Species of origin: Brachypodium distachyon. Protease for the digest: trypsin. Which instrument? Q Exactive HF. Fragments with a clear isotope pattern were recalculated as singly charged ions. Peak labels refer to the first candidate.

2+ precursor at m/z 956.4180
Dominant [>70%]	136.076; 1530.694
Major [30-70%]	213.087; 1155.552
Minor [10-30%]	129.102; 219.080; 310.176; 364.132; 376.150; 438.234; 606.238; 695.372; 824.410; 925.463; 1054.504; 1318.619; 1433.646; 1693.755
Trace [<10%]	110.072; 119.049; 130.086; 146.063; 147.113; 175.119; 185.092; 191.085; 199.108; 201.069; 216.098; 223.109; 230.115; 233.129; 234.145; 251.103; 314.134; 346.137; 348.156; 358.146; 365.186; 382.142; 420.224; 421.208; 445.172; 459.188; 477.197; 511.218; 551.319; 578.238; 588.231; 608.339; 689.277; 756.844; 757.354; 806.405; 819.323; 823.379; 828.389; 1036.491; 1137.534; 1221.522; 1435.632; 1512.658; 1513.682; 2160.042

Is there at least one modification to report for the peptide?
No.

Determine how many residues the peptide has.
The peptide is 16 residues long.

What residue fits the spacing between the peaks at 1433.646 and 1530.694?
The interval measures 97.048 and matches proline (P), residue mass 97.053.

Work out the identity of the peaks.
y1 +K at 147.113, y2 +Y at 310.176, y3 +Q at 438.234, y4 +L at 551.319, y5 +G at 608.339, y6 +S at 695.372, y7 +E at 824.410, y8 +T at 925.463, y9 +E at 1054.504, y10 +T at 1155.552, y11 +Y at 1318.619, y12 +D at 1433.646, y13 +P at 1530.694, y14 +Y at 1693.755, b2 +MS at 219.080, b3 +Y at 382.142, y1-18 at 129.102, y1-17 at 130.086, y3-18 at 420.224, y3-17 at 421.208, y7-18 at 806.405, y9-18 at 1036.491, y10-18 at 1137.534, y13-18^2 at 756.844, b2-18 at 201.069, b3-18 at 364.132, a2 at 191.085, internal PD-28 at 185.092, internal PD at 213.087, internal SY-28 at 223.109, internal SY at 251.103, internal SYP at 348.156, internal YPD at 376.150, internal PDYT at 477.197, internal PDYTE at 606.238, imm(Y) at 136.076

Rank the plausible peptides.
- MSYPDYTETESGLQYK (0.99)

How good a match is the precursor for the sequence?
The calculated m/z is 956.4195, so the error is -1.5 ppm.